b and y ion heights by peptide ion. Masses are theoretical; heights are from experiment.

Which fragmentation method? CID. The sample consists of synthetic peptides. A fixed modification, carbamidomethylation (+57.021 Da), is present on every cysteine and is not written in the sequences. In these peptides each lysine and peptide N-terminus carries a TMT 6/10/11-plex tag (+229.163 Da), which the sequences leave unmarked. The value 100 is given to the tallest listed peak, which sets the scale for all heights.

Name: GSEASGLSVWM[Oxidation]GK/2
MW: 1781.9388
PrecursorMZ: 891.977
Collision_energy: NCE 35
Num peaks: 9
433.297 50 y2
503.266 100 b3
574.303 50 b4
766.412 100 y4
831.441 100 b7
918.473 50 b8
952.512 50 y6
1017.541 100 b9
1203.621 50 b10

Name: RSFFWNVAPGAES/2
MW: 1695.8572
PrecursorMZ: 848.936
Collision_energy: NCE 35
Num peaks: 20
386.271 2 b1
460.204 50 y5
531.241 17 y6
534.285 20 b6²⁺
583.819 23 b7²⁺
619.338 51 b8²⁺
620.372 10 b3
630.309 1 y7
667.864 20 b9²⁺
696.375 20 b10²⁺
731.893 32 b11²⁺
744.352 13 y8
767.440 8 b4
796.415 94 b12²⁺
930.432 2 y9
953.519 9 b5
1067.562 10 b6
1166.631 28 b7
1237.668 100 b8
1462.779 2 b11

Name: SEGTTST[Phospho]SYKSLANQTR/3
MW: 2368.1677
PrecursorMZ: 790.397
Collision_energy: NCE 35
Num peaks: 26
276.167 1 y2
317.202 2 b1
404.225 2 y3
446.245 7 b2
503.266 2 b3
518.268 4 y4
573.843 10 y8²⁺
589.305 6 y5
604.314 3 b4
655.375 11 y9²⁺
698.891 100 y10²⁺
702.389 4 y6
705.362 6 b5
832.914 3 y12²⁺
834.400 2 b11²⁺
883.438 3 y13²⁺
890.942 2 b12²⁺
926.461 7 b13²⁺
962.472 9 y15²⁺
983.482 2 b14²⁺
1026.994 2 y16²⁺
1047.511 3 b15²⁺
1060.440 2 b8
1098.035 5 b16²⁺
1146.679 1 y8
1223.503 1 b9

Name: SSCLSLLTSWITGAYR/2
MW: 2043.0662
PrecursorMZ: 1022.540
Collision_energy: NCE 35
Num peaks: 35
317.202 2 b1
404.234 4 b2
409.219 3 y3
466.241 5 y4
477.246 3 y8²⁺
564.265 13 b3
567.289 9 y5
584.311 2 y10²⁺
640.854 1 y11²⁺
677.349 14 b4
680.373 7 y6
684.370 1 y12²⁺
740.912 1 y13²⁺
764.381 20 b5
820.927 2 y14²⁺
864.443 3 y15²⁺
866.452 15 y7
877.465 25 b6
953.484 21 y8
990.549 100 b7
1054.532 23 y9
1091.597 12 b8
1167.616 21 y10
1178.629 9 b9
1280.700 13 y11
1364.708 4 b10
1367.732 24 y12
1477.792 7 b11
1480.816 7 y13
1578.840 4 b12
1635.861 2 b13
1640.846 6 y14
1706.898 3 b14
1727.879 6 y15
1869.962 6 b15

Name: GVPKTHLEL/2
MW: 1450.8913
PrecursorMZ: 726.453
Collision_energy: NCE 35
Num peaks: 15
287.192 9 b1
386.260 20 b2
420.789 2 b4²⁺
471.313 4 b5²⁺
511.287 3 y4
533.827 3 y7²⁺
539.842 38 b6²⁺
583.361 8 y8²⁺
596.384 47 b7²⁺
612.335 3 y5
660.906 100 b8²⁺
840.571 4 b4
941.618 3 b5
1066.646 38 y7
1165.714 2 y8